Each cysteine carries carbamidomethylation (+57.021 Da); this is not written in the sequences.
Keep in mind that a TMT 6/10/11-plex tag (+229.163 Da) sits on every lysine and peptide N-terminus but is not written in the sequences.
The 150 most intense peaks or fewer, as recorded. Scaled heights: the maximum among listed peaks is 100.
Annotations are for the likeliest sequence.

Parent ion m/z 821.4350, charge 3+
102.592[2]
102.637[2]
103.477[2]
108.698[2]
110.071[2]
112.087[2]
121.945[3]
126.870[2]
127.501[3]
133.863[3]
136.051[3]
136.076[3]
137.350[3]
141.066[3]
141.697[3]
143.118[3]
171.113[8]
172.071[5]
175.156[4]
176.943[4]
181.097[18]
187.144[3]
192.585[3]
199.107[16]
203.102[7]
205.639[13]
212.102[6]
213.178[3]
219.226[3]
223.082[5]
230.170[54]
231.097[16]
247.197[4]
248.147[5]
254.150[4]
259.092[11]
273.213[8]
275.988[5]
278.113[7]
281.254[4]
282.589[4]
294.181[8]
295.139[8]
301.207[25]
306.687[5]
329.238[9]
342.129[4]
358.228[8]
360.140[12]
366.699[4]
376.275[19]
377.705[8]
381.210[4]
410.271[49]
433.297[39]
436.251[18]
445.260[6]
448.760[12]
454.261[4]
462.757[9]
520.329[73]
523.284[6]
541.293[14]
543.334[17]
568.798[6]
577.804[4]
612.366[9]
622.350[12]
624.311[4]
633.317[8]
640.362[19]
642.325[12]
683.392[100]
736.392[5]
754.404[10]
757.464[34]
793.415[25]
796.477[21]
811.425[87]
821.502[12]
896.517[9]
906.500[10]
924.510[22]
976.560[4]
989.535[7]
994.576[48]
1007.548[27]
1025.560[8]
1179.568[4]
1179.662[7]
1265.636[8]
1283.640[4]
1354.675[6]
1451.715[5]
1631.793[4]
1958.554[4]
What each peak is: 110.071: imm(H); 136.076: imm(Y); 143.118: int(GI-CO); 171.113: int(GI); 172.071: int(NG); 181.097: int(PT-H2O); 199.107: int(PT); 203.102: int(TE-CO); 212.102: int(NP); 230.170: intact tag; 231.097: int(TE); 259.092: int(EE); 273.213: a1; 301.207: b1; 342.129: int(TEE-H2O); 360.140: int(TEE); 376.275: y1; 377.705: b5++; 433.297: y2; 436.251: b2-H2O; 454.261: b2; 462.757: b7++; 520.329: y3; 523.284: b3-H2O; 541.293: b3; 568.798: b9-H2O++; 577.804: b9++; 612.366: a4; 622.350: b4-H2O; 633.317: b10-H2O++; 640.362: b4; 642.325: b10++; 683.392: y4; 736.392: b5-H2O; 754.404: b5; 793.415: b6-H2O; 796.477: y5; 811.425: b6; 896.517: a7; 906.500: b7-H2O; 924.510: b7; 976.560: y7-H2O; 994.576: y7; 1007.548: b8-H2O; 1025.560: b8; 1179.662: y9; 1265.636: b10-H2O; 1283.640: b10; 1354.675: b11
Interpretation: AH[Oxidation]SVNGITEEANPTIYSGK
Estimated probability: 90%
Modifications: oxidation on H2
Precursor mass error: -0.9 ppm
Matched intensity: 74%
Backbone bonds with an ion: 17 of 18
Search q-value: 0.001
Neutral mass: 2461.283 Da
Residues the ladder does not order: P13-T14

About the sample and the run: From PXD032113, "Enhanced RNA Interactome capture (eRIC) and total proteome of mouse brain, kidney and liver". organism=Mus musculus. Sample conditions: strain: C57BL/6J; genotype: wild type. Peptides were generated by digestion with trypsin. Measurements were performed with Orbitrap Fusion Lumos as the instrument.